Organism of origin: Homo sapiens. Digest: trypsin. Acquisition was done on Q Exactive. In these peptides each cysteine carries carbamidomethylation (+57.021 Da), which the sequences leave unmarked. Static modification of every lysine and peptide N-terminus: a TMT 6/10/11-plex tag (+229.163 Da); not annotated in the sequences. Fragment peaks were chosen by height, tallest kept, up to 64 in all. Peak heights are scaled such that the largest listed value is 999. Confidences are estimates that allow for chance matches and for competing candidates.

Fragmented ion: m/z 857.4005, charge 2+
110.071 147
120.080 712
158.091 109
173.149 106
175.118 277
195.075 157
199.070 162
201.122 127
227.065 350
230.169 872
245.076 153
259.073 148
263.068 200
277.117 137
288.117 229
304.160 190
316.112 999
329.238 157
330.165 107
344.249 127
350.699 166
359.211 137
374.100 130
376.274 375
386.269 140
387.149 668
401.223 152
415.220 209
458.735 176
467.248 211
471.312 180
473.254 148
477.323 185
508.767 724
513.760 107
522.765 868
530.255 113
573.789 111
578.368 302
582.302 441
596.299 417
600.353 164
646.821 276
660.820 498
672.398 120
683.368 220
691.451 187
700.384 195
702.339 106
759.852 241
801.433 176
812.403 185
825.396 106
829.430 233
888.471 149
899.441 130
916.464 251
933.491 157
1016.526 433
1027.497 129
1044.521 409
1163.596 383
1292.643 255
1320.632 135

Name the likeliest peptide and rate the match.
RAGGEESQFEM(+15.99)DI - 0.98

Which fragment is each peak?
120.080 immonium F | 230.169 tag ion | 316.112 internal GEE | 330.165 y3-CH4SO | 386.269 b1 | 415.220 b6^2 | 458.735 b7^2 | 513.760 b8-H2O^2 | 522.765 b8^2 | 596.299 b9^2 | 660.820 b10^2 | 672.398 a5 | 683.368 b5-NH3 | 700.384 b5 | 801.433 a6 | 812.403 b6-NH3 | 825.396 precursor-CH4SO^2 | 829.430 b6 | 888.471 a7 | 899.441 b7-NH3 | 916.464 b7 | 1016.526 a8 | 1027.497 b8-NH3 | 1044.521 b8 | 1292.643 a10 | 1320.632 b10

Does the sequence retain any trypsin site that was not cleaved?
Yes; the enzyme missed 1, after R1.

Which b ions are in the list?
b1, b5, b6, b7, b8, b9 and b10.

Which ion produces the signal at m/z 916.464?
That peak, m/z 916.464, is b7: the first 7 residues (RAGGEES), charge 1+.